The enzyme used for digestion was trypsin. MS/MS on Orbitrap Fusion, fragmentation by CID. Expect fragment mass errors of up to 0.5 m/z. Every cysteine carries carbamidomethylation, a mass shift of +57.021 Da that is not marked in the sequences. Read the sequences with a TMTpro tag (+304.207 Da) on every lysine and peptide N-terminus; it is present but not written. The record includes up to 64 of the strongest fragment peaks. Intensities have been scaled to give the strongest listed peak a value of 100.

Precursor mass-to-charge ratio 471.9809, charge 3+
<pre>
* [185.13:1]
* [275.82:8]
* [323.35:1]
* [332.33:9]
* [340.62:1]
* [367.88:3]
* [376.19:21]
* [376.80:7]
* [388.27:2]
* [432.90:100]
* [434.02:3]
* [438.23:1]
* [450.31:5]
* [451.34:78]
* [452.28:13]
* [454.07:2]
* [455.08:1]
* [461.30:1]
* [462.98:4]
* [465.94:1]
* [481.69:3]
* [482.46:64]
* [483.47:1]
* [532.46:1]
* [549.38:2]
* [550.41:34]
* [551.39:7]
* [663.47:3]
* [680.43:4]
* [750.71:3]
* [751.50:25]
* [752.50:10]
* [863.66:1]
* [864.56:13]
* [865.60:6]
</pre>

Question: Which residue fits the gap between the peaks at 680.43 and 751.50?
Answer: A residue mass of 71.04, that of alanine (A), matches the observed gap of 71.07.

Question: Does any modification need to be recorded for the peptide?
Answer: Negative.

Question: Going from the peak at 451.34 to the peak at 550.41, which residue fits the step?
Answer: It works out to 99.07, which fits valine (V) (residue mass 99.07).

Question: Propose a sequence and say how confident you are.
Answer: YVLALVK
ID confidence: 95%

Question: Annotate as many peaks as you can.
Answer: 275.82: y2++, 332.33: y3++, 376.19: b4++, 432.90: b5++, 451.34: y1, 452.28: y1 isotope, 482.46: b6++, 549.38: b2-H2O, 550.41: y2, 551.39: y2 isotope, 663.47: y3, 680.43: b3, 751.50: b4, 752.50: b4 isotope, 864.56: b5, 865.60: b5 isotope

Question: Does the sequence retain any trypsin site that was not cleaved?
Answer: No.

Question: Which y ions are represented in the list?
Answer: y1, y2 and y3.

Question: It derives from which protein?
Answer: RNA-binding protein 26 (RBM26, Q5T8P6), residues 35 to 41.

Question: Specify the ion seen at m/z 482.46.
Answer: At m/z 482.46: b6++, corresponding to the first 6 residues (YVLALV), charge 2+.